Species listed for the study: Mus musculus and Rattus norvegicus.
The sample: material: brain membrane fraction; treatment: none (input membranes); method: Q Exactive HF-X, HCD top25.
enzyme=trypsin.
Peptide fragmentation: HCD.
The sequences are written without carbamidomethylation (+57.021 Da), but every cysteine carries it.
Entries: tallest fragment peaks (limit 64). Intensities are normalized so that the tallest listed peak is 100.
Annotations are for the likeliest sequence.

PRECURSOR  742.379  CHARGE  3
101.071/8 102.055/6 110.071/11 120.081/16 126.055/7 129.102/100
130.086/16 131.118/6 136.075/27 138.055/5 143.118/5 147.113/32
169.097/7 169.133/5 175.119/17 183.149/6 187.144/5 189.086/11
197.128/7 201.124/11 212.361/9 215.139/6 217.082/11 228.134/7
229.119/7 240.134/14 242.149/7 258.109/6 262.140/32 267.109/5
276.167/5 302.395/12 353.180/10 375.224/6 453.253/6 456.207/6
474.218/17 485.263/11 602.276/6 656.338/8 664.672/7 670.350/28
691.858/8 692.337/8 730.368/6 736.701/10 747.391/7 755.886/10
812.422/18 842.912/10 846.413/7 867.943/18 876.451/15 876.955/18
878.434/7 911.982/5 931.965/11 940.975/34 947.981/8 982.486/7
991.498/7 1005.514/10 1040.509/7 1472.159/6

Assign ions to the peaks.
147.11 = y1 +K, 262.14 = y2 +D, 375.22 = y3 +I, 485.26 = y8++, 656.34 = y11++ +LND, 691.86 = y12++ +A, 755.89 = y13++ +Q, 812.42 = y14++ +L, 876.45 = y15++ +Q, 940.98 = y16++ +E, 670.35 = y17+++ +K, 217.08 = b2 +SE, 474.22 = b4 +KE, 602.28 = b5 +Q, 982.49 = b17++, 129.10 = y1-H2O, 130.09 = y1-NH3, 867.94 = y15-NH3++, 931.97 = y16-H2O++, 456.21 = b4-H2O, 189.09 = a2, 736.70 = precursor-NH3+++, 201.12 = internal ID-CO, 228.13 = internal LN, 229.12 = internal ID, 242.15 = internal QL, 258.11 = internal EQ, 101.07 = Q immonium, 102.06 = E immonium, 120.08 = F immonium, 136.08 = Y immonium, 876.96 = y15++ M+1

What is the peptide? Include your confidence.
SEKEQLQALNDRFAGYIDK, confident, 99%